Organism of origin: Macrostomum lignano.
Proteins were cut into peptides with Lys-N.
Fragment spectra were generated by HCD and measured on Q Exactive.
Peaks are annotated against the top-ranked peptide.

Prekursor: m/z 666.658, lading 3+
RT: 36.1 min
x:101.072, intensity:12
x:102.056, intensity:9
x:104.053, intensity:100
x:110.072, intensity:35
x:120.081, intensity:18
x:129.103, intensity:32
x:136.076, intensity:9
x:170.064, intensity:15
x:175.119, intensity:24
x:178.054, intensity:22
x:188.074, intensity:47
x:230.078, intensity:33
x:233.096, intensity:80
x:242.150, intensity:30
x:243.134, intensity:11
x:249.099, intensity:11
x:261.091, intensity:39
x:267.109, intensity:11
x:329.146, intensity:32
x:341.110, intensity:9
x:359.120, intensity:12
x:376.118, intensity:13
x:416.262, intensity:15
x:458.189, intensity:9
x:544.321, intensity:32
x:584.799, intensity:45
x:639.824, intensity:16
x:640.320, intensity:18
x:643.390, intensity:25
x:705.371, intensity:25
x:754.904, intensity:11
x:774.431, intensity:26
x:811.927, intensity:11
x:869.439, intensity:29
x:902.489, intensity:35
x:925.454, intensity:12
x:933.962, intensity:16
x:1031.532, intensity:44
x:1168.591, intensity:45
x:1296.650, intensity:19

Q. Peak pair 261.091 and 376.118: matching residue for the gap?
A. The residue mass of aspartate (D) is 115.027, which matches the gap of 115.027.

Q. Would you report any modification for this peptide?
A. Modifications to report: none.

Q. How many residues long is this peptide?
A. It contains 16 residues.

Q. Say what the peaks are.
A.
- y1 +R, 175.119
- y3 +QL, 416.262
- y4 +Q, 544.321
- y5 +V, 643.390
- y6 +M, 774.431
- y7 +Q, 902.489
- y8 +E, 1031.532
- y9 +H, 1168.591
- y9(2+), 584.799
- y10 +Q, 1296.650
- y11(2+) +L, 705.371
- y12(2+) +V, 754.904
- y13(2+) +N, 811.927
- y14(2+) +D, 869.439
- y15(2+) +E, 933.962
- b2 +ME, 261.091
- b3 +D, 376.118
- y10-H2O(2+), 639.824
- y10-NH3(2+), 640.320
- y15-NH3(2+), 925.454
- a2, 233.096
- DN internal, 230.078
- LQ internal, 242.150
- HE-H2O internal, 249.099
- HE internal, 267.109
- DNV internal, 329.146
- EDN-H2O internal, 341.110
- EDN internal, 359.120
- EDNV internal, 458.189
- imm Q, 101.072
- imm E, 102.056
- imm M, 104.053
- imm H, 110.072

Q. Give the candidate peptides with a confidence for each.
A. MEDNVLQHEQMVQQLR (confidence 0.99)

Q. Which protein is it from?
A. Paramyosin (A0A1I8H0I2), residues 1224 to 1239; it is shared, with other genes numbering 8.

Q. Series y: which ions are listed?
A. y1, y3, y4, y5, y6, y7, y8, y9, y10, y11, y12, y13, y14 and y15.

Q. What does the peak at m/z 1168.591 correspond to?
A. m/z 1168.591 is identified as y9, representing the last 9 residues (HEQMVQQLR), charge 1+.

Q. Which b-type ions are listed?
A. b2 and b3.